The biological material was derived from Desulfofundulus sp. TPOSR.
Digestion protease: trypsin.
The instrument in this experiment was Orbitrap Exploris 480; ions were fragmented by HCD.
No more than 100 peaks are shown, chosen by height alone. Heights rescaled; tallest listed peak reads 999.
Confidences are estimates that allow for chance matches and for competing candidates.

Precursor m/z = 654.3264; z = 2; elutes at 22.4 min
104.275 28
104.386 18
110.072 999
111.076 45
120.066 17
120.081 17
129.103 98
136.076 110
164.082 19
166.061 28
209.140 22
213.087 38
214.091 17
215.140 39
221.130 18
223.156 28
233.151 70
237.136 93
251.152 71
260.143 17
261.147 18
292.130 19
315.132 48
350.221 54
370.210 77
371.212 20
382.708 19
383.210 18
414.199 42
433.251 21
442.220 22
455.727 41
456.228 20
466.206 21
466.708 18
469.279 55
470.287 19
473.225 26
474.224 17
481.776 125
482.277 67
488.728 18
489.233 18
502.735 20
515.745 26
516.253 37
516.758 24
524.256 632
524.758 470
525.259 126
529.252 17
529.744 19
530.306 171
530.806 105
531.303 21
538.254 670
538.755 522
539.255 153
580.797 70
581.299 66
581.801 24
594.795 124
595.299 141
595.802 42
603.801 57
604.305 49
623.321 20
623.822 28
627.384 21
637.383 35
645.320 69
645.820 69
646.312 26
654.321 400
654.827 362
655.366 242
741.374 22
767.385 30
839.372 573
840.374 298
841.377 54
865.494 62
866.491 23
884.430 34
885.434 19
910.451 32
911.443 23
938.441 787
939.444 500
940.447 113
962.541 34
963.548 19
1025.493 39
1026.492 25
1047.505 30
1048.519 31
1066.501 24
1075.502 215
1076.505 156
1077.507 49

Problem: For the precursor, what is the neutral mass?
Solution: That works out to 1306.638 Da: (m/z − 1.00728) × 2.

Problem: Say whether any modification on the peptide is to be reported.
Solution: No, there is none to report.

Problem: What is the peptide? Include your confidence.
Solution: AGYFREDVHLT [0.99]

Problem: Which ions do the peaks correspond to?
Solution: 120.066 [y1 +T]; 233.151 [y2 +L]; 370.210 [y3 +H]; 469.279 [y4 +V]; 292.130 [b3 +AGY]; 595.299 [b5 +FR]; 839.372 [b7 +ED]; 938.441 [b8 +V]; 1075.502 [b9 +H]; 538.254 [b9 2+]; 594.795 [b10 2+ +L]; 215.140 [y2-H2O]; 529.252 [b9-H2O 2+]; 529.744 [b9-NH3 2+]; 910.451 [a8]; 1047.505 [a9]; 645.320 [prec-H2O 2+]; 654.321 [prec 2+]; 209.140 [int. VH-CO]; 223.156 [int. HL-CO]; 237.136 [int. VH]; 251.152 [int. HL]; 350.221 [int. VHL]; 110.072 [H immonium]; 120.081 [F immonium]; 136.076 [Y immonium]; 111.076 [H immonium M+1]; 371.212 [y3 M+1]; 470.287 [y4 M+1]; 538.755 [b9 2+ M+1]; 539.255 [b9 2+ M+2]; 645.820 [prec-H2O 2+ M+1]; 654.827 [prec 2+ M+1]; 840.374 [b7 M+1]; 841.377 [b7 M+2]; 939.444 [b8 M+1]; 940.447 [b8 M+2]; 1076.505 [b9 M+1]; 1077.507 [b9 M+2]

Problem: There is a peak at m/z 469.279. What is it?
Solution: The identity of the m/z 469.279 peak is y4: the last 4 residues (VHLT), charge 1+.

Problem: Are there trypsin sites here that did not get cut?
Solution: 1, namely after R5.

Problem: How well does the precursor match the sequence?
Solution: The expected m/z is 654.3226, making the error +5.8 ppm.

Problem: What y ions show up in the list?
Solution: y1, y2, y3 and y4.